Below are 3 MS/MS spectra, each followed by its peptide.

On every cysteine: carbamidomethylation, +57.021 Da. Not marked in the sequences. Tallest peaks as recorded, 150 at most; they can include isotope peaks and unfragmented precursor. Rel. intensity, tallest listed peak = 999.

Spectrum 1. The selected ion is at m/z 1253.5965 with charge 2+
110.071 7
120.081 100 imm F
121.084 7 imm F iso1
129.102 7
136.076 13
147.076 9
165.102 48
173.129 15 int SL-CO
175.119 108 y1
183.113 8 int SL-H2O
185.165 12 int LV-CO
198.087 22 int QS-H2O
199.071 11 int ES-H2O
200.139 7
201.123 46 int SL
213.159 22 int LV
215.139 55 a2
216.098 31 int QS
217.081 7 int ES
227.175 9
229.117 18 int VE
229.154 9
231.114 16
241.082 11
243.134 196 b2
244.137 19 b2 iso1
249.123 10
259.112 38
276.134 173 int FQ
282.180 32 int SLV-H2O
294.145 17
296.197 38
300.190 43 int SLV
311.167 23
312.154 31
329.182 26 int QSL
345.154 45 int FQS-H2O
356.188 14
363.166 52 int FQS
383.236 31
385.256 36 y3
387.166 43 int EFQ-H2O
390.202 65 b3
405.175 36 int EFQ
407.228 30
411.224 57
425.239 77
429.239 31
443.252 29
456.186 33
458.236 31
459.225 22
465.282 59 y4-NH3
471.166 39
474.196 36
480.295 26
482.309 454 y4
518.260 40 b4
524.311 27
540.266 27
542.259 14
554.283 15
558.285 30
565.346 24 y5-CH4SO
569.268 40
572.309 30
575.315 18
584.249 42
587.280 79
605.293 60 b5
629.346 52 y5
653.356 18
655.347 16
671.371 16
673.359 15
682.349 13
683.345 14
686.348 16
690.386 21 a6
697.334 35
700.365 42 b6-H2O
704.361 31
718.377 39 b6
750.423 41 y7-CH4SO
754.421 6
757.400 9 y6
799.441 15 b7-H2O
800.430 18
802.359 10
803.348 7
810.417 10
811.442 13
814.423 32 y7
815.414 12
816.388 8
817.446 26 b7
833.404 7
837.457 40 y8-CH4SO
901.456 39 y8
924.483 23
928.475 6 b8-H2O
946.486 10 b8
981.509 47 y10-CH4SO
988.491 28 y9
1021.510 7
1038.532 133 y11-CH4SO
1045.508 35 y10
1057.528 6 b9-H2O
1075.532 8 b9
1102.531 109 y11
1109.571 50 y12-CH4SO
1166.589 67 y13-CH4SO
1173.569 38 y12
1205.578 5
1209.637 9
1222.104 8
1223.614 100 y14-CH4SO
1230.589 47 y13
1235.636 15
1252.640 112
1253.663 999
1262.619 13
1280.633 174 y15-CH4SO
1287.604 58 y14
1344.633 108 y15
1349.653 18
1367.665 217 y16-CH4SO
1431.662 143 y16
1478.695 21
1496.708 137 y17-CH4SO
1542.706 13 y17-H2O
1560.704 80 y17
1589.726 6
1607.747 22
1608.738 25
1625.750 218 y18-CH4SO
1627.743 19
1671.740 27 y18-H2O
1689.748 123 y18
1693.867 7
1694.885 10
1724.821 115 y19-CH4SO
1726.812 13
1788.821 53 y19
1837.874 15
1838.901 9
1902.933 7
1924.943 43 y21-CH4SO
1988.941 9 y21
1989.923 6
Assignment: LEFQSLVEESGGGAGGSSGQM(+15.99)PPLR
Match confidence: 99%
Formula: C105H168N30O39S | Theoretical neutral mass: 2505.1806 Da

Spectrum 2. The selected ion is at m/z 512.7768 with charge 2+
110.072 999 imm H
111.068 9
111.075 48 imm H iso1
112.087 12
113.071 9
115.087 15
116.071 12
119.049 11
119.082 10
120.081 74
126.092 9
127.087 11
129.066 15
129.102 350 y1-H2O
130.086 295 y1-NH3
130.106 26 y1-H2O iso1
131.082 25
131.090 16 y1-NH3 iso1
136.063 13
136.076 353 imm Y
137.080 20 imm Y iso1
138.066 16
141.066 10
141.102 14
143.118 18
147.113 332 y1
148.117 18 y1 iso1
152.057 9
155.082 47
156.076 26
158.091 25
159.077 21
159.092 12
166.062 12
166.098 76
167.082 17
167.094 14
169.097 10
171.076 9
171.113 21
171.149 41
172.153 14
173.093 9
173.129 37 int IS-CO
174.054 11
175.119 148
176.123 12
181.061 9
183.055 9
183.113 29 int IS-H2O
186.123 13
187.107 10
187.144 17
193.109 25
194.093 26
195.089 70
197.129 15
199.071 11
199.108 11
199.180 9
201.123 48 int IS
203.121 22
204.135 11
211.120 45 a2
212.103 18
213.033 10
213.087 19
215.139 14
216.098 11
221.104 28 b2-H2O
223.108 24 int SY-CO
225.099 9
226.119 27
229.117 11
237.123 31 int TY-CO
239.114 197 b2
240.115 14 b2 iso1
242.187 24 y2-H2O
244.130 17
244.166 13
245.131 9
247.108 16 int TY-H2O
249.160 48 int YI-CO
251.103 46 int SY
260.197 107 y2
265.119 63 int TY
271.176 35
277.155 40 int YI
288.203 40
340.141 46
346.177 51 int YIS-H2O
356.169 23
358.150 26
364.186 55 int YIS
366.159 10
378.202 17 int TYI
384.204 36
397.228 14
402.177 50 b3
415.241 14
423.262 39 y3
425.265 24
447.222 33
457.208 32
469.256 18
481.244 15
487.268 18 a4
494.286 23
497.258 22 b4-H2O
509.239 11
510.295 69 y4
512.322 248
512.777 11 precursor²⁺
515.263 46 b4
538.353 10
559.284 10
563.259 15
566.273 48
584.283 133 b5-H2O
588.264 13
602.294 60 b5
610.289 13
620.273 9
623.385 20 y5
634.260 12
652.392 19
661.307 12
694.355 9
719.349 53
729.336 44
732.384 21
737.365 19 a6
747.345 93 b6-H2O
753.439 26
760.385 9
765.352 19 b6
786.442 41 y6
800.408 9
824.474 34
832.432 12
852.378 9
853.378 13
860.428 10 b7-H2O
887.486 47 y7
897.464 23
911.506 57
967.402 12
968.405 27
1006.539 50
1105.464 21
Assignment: HTYISYLK
Match confidence: 99%
Formula: C49H73N11O13 | Theoretical neutral mass: 1023.5389 Da

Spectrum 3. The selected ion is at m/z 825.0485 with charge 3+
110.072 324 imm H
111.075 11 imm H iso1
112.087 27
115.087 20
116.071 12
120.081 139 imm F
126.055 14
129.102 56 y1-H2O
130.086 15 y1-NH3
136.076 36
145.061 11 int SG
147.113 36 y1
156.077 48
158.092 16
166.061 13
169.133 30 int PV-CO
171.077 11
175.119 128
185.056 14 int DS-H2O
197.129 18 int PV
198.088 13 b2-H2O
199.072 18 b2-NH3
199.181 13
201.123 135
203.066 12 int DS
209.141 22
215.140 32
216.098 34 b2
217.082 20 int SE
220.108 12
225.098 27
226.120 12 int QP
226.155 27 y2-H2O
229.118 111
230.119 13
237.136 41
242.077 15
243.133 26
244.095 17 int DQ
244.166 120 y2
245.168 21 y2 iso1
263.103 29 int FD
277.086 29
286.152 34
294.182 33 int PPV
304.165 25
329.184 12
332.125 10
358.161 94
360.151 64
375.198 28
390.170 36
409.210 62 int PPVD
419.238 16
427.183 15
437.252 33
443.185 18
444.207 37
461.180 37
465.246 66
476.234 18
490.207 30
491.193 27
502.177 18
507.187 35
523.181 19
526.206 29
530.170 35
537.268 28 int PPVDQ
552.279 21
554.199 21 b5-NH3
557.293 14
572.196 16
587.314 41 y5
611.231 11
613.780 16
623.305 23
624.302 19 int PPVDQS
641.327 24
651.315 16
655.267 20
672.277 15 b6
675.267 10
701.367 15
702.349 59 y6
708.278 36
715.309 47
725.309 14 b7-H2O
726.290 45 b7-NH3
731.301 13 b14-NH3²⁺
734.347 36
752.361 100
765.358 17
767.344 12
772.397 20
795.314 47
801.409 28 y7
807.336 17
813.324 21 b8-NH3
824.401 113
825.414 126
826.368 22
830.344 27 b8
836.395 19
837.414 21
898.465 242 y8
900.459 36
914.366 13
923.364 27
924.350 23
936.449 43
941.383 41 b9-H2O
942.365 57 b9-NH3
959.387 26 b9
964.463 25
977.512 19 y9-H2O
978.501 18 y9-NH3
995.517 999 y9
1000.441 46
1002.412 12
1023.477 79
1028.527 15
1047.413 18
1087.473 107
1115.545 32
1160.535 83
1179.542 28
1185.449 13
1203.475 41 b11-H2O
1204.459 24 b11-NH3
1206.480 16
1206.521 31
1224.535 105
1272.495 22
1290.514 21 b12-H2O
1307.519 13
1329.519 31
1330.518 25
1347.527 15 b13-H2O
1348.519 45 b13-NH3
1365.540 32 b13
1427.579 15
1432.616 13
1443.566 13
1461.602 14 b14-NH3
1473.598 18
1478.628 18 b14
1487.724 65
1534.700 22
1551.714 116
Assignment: QSSMHTASEFDSGLPPVDQSQPK
Match confidence: 99%
Formula: C104H161N29O39S | Theoretical neutral mass: 2472.1227 Da

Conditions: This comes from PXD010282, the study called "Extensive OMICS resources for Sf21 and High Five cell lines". Organisms in this study: Spodoptera frugiperda and Trichoplusia ni. Proteins were proteolysed with trypsin. Fragments with a clear isotope pattern were recalculated as singly charged ions.